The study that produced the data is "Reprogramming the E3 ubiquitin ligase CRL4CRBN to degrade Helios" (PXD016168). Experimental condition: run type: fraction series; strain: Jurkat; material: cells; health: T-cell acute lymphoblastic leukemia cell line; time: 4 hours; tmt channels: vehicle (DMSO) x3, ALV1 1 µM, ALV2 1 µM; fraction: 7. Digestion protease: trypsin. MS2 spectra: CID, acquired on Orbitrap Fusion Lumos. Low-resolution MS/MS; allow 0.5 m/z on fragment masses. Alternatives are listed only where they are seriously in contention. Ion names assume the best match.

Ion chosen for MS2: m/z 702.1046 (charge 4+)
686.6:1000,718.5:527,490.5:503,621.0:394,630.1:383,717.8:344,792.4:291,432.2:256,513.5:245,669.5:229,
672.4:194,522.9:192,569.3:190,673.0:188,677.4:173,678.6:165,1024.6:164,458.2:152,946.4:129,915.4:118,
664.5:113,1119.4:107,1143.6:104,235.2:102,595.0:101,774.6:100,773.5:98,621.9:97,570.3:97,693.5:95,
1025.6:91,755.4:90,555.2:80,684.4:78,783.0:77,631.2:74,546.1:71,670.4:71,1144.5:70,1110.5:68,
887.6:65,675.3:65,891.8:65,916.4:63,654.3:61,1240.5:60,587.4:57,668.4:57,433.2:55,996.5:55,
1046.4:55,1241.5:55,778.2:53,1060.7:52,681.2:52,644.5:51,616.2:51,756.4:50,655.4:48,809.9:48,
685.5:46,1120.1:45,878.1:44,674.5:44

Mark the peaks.
y(3) at 432.2 | y(4) at 569.3 | y(5) at 668.4 | y(6) at 755.4 | y(7) at 915.4 | y(7)^2 at 458.2 | y(8) at 1046.4 | y(9) at 1143.6 | y(10) at 1240.5 | y(10)^2 at 621.0 | y(11)^2 at 669.5 | y(12)^2 at 717.8 | y(15)^3 at 595.0 | b(4) at 644.5 | b(5) at 773.5 | b(6) at 887.6 | b(7) at 1024.6 | b(9)^2 at 630.1 | b(10)^2 at 686.6 | b(11)^3 at 490.5 | b(12)^3 at 522.9 | b(13)^3 at 555.2 | b(15)^2 at 946.4 | b(18)^2 at 1119.4 | b(19)^3 at 792.4 | b(17)-18^2 at 1060.7 | y(13)^2 or b(12)-18^2 at 774.6 | y(3)+i at 433.2 | y(6)+i at 756.4 | y(7)+i at 916.4 | b(7)+i at 1025.6 | y(9)+i at 1144.5 | y(10)+i at 1241.5

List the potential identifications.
{"(tmt)-TVTIENHPHLPPPPMC(cam)SVHPC(cam)R": 0.99}

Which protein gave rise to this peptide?
Ubiquitin-like-conjugating enzyme ATG3 (ATG3, Q9NT62), residues 244 to 265.

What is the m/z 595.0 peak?
The peak at m/z 595.0 is the ion y(15)^3, which here means the last 15 residues (PHLPPPPMCSVHPCR), charge 3+.